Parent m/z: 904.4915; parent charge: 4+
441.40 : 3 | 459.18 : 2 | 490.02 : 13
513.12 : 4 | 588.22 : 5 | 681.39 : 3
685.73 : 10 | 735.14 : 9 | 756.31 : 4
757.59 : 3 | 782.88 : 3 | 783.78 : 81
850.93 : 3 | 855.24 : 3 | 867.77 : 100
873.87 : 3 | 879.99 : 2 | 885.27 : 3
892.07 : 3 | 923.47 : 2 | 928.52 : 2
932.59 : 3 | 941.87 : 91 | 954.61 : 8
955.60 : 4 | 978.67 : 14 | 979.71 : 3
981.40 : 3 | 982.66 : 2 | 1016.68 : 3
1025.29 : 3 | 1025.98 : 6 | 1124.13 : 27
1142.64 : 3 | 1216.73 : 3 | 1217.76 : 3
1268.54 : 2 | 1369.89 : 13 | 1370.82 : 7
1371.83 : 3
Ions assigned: b2 = 459.18; y10++ = 490.02; b11++ = 685.73; y15++ = 735.14; y16++ = 783.78; y18++ = 867.77; b15++ = 892.07; b16++ = 941.87; b7 = 954.61; b7 iso1 = 955.60; y10 = 978.67; y10 iso1 = 979.71; b9 = 1142.64; b11 = 1369.89; b11 iso1 = 1370.82
Interpretation: [+229.1629]-TQPPTTVSTGK[+42.0106]PTSQVPAPPPPAQPPPAAVEAAR
Reliability: probable
Molecular formula: C158[13C]4H261N42[15N]O50
Mass error: +1.7 ppm
Explained intensity: 78%
Bonds covered: 9 of 33
From protein: CREB-binding protein (CREBBP, Q92793)
Organism: Homo sapiens
Order not shown by the fragments: T1-Q2, P3-V7, S8-T9, G10-K11, P12-Q15, P17-A18, P20-Q24, P25-R34

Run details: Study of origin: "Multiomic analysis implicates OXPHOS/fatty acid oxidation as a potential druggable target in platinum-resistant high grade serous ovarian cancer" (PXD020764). This sample is of Homo sapiens origin. Recorded for this sample: material: cells; health: high grade serous ovarian cancer; extract: acetyl-lysine peptide enrichment (acetylome); multiplexed conditions: cell line pairs (platinum-sensitive and resistant), carboplatin 8 h, 24 h or vehicle, plus bridge channel. The peptides result from digestion with trypsin. Run on Orbitrap Fusion, fragmented with CID. Fragment masses are of low resolution, good to about 0.5 m/z.